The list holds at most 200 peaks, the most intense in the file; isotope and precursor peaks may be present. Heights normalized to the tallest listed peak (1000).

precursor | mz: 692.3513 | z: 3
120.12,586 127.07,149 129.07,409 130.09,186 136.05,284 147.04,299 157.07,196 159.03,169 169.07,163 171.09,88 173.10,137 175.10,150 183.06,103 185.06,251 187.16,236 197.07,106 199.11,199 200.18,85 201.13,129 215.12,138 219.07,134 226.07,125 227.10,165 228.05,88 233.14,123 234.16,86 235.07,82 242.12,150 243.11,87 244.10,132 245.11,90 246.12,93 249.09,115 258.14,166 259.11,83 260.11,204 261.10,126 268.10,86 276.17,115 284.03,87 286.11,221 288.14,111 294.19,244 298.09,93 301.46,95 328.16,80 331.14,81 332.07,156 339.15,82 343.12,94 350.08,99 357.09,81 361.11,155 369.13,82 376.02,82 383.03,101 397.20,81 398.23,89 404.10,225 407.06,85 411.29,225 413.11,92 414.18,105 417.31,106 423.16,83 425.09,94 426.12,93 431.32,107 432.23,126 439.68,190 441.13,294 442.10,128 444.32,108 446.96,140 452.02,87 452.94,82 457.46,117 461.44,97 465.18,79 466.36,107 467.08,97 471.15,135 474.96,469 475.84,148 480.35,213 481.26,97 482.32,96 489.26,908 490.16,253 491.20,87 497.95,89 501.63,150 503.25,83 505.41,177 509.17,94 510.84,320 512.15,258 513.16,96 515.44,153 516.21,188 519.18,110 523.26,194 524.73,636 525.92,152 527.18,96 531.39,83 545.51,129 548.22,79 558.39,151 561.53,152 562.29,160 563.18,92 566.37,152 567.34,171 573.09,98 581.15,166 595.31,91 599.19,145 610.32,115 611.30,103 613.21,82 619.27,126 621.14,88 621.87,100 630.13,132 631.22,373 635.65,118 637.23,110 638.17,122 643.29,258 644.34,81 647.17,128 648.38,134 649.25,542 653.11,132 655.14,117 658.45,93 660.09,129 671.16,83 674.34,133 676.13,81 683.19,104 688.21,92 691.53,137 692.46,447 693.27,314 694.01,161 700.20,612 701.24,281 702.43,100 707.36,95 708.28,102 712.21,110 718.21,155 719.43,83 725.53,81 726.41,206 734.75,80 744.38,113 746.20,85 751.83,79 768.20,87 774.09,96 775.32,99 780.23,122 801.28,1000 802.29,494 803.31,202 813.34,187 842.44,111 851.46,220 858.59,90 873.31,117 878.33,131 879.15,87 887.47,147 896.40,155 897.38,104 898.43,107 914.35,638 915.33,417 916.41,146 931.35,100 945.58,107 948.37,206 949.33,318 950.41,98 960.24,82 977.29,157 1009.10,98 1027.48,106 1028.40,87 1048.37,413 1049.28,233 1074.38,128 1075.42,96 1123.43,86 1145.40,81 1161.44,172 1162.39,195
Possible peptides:
* VGPQHQAGSDALLTGMAFFK: 99%
Molecular formula: C93H143N25O27S; Mass error: +0.7 ppm; Intensity explained: 28%; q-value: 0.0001; Source protein: poly(A)-specific ribonuclease (Pop2, X2JCC3); Taxon: Drosophila melanogaster; Measured neutral mass: 2074.032 Da; Order not shown by the fragments: V1-G2, P3-H5, S9-D10
Interpreted peaks:
* 147.04 = y1
* 441.13 = y3
* 512.15 = y4
* 643.29 = y5
* 700.20 = y6
* 801.28 = y7
* 914.35 = y8
* 1027.48 = y9
* 157.07 = b2
* 519.18 = b5
* 647.17 = b6
* 718.21 = b7
* 775.32 = b8
* 977.29 = b10
* 489.26 = b10^2
* 1048.37 = b11
* 524.73 = b11^2
* 1161.44 = b12
* 581.15 = b12^2
* 688.21 = b14^2
* 226.07 = a3
* 129.07 = a2 or y1-H2O
* 120.12 = imm. F
* 513.16 = y4 isotope
* 644.34 = y5 isotope
* 802.29 = y7 isotope
* 915.33 = y8 isotope
* 1028.40 = y9 isotope
* 1049.28 = b11 isotope

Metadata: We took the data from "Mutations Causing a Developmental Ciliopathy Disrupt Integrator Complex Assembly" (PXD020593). Species in the dataset: Drosophila melanogaster and Homo sapiens. The sample: strain: S2. Proteins were proteolysed with trypsin. The measurements were made on Orbitrap Fusion. Low-resolution MS/MS; allow 0.5 m/z on fragment masses.